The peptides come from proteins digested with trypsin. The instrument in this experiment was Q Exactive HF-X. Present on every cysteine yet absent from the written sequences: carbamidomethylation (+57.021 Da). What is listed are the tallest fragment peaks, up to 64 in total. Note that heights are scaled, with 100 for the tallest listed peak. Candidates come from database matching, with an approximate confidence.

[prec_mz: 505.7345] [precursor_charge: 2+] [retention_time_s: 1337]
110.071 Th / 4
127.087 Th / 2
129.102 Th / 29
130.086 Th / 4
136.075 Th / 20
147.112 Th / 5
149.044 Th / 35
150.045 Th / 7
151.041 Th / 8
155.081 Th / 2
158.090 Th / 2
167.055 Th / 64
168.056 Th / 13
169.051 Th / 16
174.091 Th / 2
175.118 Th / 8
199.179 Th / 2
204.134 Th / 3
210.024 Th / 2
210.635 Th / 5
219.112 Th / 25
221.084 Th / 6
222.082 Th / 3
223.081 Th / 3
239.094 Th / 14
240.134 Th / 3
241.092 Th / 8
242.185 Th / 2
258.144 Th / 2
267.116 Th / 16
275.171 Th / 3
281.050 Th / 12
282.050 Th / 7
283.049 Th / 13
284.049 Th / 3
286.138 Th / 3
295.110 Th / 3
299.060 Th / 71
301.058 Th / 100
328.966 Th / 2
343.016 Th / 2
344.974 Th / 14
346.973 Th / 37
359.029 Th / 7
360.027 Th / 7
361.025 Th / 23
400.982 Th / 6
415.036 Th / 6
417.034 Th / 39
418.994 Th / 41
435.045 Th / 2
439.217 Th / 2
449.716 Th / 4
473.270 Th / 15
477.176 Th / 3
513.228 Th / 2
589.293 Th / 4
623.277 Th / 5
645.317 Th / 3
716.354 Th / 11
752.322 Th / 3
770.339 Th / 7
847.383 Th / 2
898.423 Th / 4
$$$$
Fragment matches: 129.102 [y1-H2O]; 130.086 [y1-NH3]; 136.075 [immonium Y]; 147.112 [y1]; 204.134 [y2]; 258.144 [y3-NH3]; 267.116 [a2]; 275.171 [y3]; 286.138 [y6-NH3²⁺]; 295.110 [b2]; 473.270 [y5]; 645.317 [y7]; 716.354 [y8]
Top candidate: YMAGDPTAGK
ID confidence: good, 90%
Mods: none
Chemical formula: C43H67N11O15S
Mass error: +0.6 ppm
Explained intensity: 15%
Cleavages seen: 6 of 9
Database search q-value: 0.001
Neutral mass: 1009.454 Da
Stretches of unproven order: Y1-M2, G4-D5, P6-T7